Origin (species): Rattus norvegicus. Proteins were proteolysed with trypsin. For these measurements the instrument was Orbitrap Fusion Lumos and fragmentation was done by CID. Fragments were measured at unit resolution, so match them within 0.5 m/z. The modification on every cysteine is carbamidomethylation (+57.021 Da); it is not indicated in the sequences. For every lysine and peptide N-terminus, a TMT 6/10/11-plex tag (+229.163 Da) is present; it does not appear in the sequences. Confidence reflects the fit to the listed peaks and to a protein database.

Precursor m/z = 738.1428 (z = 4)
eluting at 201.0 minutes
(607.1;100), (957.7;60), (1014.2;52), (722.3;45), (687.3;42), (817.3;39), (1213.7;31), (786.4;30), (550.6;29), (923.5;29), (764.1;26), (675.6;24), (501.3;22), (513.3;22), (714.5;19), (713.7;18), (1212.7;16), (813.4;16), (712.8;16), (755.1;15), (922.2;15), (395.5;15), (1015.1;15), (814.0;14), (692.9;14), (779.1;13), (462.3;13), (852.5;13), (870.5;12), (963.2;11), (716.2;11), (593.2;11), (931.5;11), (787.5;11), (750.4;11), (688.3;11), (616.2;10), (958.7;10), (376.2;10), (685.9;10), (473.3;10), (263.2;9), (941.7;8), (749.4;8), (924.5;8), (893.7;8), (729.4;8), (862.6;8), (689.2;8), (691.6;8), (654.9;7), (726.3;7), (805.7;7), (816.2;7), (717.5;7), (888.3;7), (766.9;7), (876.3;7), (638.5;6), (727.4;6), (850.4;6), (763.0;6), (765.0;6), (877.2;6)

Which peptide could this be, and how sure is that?
VQAERPDTMLGVVCGALHVADVNLR
P(correct): 99%

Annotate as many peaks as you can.
462.3 y8^2; 501.3 y4; 513.3 b7^2; 616.2 y5; 685.9 b10^2; 687.3 y6; 688.3 y6+i; 714.5 b11^2; 722.3 b18^3; 755.1 b12-18^2 or b19^3; 764.1 b12^2; 786.4 y7; 787.5 y7+i; 813.4 b5 or b13^2; 817.3 b21^3; 893.7 b14^2; 922.2 b15^2; 923.5 y8; 924.5 y8+i; 957.7 b16^2; 963.2 y18^2; 1014.2 b17^2

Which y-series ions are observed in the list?
y4, y5, y6, y7, y8 and y18.

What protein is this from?
Acetyl-CoA carboxylase 1 (Acaca, P11497), residues 620 to 644.